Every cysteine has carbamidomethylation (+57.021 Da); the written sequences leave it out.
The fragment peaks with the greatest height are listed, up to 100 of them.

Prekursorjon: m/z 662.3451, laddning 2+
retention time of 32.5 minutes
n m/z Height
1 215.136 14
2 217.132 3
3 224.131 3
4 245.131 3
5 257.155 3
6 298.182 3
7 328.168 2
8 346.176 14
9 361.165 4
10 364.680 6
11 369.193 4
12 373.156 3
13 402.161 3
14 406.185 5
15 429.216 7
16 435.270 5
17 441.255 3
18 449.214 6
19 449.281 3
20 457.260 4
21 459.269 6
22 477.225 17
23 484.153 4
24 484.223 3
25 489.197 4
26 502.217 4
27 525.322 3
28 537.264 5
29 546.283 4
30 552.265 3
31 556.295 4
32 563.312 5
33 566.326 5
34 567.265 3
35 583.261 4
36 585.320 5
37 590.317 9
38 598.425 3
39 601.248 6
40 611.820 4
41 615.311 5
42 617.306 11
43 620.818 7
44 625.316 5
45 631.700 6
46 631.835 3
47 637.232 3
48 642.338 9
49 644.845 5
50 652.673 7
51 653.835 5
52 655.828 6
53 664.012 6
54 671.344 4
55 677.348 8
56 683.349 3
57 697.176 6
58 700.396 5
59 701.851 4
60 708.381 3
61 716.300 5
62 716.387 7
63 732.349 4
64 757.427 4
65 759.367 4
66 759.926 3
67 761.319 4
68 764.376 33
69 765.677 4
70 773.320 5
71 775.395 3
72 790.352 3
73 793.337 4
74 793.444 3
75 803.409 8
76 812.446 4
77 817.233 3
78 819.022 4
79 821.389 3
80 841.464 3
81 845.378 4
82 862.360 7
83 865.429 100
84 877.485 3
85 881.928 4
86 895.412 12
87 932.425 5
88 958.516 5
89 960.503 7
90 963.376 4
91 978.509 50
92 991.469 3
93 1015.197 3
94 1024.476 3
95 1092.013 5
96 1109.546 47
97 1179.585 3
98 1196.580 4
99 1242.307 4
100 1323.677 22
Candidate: TLMITSSISGEGK [99%]
Formula: C55H98N14O21S | Calculated monoisotopic mass: 1322.6752 Da | Bonds covered: 8 of 12 | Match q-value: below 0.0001
Annotated peaks: 477.225 -> y5, 590.317 -> y6, 677.348 -> y7, 764.376 -> y8, 865.429 -> y9, 978.509 -> y10, 1109.546 -> y11, 611.820 -> y12++, 215.136 -> b2, 346.176 -> b3, 459.269 -> b4, 960.503 -> y10-H2O, 546.283 -> y11-H2O++, 328.168 -> b3-H2O, 441.255 -> b4-H2O, 653.835 -> precursor-NH3++, 1323.677 -> precursor, 245.131 -> LM internal

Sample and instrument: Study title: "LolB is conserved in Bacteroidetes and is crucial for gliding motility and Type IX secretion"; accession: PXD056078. This one is from Flavobacterium johnsoniae. Digestion protease: trypsin. Instrument used: timsTOF Pro.